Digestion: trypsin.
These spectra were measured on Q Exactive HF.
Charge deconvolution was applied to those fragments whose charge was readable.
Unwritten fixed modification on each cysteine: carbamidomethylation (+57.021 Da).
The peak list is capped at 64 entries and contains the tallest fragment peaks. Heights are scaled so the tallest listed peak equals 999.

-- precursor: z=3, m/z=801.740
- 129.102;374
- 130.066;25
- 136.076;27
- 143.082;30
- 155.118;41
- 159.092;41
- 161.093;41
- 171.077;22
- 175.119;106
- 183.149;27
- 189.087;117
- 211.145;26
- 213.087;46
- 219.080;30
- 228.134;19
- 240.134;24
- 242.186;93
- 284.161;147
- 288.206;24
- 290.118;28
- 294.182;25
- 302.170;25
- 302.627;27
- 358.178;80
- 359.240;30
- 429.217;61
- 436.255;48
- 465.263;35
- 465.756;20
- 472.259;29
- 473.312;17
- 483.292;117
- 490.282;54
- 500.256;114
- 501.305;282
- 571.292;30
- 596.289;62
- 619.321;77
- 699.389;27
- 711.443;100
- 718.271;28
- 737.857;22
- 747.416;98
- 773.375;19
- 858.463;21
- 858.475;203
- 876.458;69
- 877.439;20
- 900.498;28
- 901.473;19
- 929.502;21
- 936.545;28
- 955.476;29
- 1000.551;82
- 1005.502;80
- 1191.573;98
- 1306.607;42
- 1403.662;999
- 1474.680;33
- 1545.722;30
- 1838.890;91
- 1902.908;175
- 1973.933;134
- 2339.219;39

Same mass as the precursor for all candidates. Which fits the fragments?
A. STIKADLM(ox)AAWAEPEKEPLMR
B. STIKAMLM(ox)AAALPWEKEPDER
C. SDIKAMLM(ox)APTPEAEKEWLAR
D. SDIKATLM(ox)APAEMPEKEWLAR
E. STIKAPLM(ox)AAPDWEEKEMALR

(E)

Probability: 0.99
Identified fragments: internal AA at 143.082, imm(W) at 159.092, a2 at 161.093, b2-18 at 171.077, y1 at 175.119, internal PL-28 at 183.149, b2 at 189.087, internal PL at 211.145, internal PD at 213.087, internal M(ox)A at 219.080, internal AAP at 240.134, internal IK at 242.186, b3-18 at 284.161, y2 at 288.206, internal M(ox)AA at 290.118, b3 at 302.170, internal PLM(ox) at 358.178, y3 at 359.240, internal APLM(ox) at 429.217, b9^2 at 465.263, b5-18 at 483.292, y4 at 490.282, internal PLM(ox)AA at 500.256, b5 at 501.305, y9^2 at 596.289, y5 at 619.321, b7 at 711.443, y12^2 at 737.857, y6 at 747.416, y13^2 at 773.375, y7-18 at 858.463, b8 at 858.475, y7 at 876.458, b9 at 929.502, b10-64 at 936.545, b10 at 1000.551, y8 at 1005.502, y9 at 1191.573, y10 at 1306.607, y11 at 1403.662, y12 at 1474.680, y13 at 1545.722, y16 at 1902.908, y17 at 1973.933